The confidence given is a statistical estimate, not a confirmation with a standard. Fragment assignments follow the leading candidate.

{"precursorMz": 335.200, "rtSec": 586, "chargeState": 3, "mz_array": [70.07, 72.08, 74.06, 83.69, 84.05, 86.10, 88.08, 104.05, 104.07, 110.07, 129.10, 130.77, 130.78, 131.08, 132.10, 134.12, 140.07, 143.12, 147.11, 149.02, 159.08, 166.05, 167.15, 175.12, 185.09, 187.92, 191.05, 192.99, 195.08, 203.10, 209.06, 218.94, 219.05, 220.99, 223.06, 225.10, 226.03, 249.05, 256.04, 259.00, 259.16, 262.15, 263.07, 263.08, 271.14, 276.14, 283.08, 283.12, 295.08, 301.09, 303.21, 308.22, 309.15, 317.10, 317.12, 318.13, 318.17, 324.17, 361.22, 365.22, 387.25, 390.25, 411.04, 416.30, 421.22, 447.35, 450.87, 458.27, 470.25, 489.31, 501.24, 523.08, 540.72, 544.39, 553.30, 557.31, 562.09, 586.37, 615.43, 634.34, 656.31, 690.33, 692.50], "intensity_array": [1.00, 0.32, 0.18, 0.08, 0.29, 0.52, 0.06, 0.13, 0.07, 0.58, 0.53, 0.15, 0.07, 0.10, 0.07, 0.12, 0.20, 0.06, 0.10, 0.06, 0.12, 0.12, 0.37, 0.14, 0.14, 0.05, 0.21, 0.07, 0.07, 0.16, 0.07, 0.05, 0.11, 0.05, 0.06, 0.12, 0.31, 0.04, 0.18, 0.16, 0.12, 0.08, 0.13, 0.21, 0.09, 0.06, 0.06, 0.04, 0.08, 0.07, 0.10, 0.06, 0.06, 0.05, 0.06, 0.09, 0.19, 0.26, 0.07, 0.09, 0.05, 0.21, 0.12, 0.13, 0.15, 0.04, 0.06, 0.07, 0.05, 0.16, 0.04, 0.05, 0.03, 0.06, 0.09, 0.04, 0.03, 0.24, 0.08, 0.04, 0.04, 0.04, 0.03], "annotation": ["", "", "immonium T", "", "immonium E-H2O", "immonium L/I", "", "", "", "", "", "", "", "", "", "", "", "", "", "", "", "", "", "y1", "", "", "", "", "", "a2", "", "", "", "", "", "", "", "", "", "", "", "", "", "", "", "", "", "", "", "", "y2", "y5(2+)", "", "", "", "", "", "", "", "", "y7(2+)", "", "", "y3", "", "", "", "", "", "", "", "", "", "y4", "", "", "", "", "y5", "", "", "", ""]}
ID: ETSAAKLKR
Est. probability: 90%
Chemical formula: C42H78N14O14
Explained intensity: 16%
Bond coverage: 6 of 8
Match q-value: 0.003
Neutral mass: 1002.578 Da
Residues whose order the peaks leave open: E1-T2, S3-A4
Another precursor seems to contribute: HSVPPVSRK (3+), giving y1 147.11, b2 225.10, b3 324.17, y3 390.25, b4 421.22, y4 489.31, y5 586.37

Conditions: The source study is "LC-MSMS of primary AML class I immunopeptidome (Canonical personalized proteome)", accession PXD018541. The sample material stems from Homo sapiens. Take into account that no protease digestion was applied to these peptides. Spectrometer: Q Exactive HF.